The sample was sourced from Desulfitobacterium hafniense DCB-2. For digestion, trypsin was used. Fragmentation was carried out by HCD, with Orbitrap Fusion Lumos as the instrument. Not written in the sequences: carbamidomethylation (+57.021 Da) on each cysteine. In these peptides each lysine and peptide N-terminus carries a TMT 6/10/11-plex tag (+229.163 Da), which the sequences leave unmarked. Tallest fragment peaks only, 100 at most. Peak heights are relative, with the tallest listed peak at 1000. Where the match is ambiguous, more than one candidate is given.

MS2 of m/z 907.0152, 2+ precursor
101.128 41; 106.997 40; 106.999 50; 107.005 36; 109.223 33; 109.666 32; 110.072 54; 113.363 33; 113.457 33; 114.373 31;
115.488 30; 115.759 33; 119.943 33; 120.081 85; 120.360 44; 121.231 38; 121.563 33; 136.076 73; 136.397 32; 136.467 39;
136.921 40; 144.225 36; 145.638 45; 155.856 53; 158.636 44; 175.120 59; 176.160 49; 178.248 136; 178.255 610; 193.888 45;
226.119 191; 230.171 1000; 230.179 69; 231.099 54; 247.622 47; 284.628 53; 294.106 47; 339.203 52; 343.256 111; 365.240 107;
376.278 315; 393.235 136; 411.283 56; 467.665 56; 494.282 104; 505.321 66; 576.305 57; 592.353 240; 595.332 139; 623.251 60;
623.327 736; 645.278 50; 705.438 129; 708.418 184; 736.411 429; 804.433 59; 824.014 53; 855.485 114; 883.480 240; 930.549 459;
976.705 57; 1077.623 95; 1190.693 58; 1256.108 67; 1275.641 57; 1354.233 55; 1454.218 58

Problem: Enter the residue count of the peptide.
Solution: 11 amino acid residues.

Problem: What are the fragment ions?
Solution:
* 120.081 = immonium F
* 136.076 = immonium Y
* 226.119 = int(PQ)
* 230.171 = cleaved tag
* 231.099 = int(TE)
* 339.203 = int(PQI)
* 365.240 = a1
* 376.278 = y1
* 393.235 = b1
* 494.282 = b2
* 505.321 = y2
* 592.353 = y3
* 595.332 = a3
* 623.327 = b3
* 705.438 = y4
* 708.418 = a4
* 736.411 = b4
* 855.485 = a5
* 883.480 = b5
* 930.549 = y6
* 1077.623 = y7

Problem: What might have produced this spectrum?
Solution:
1) YTELFPQISEK	firm, 99%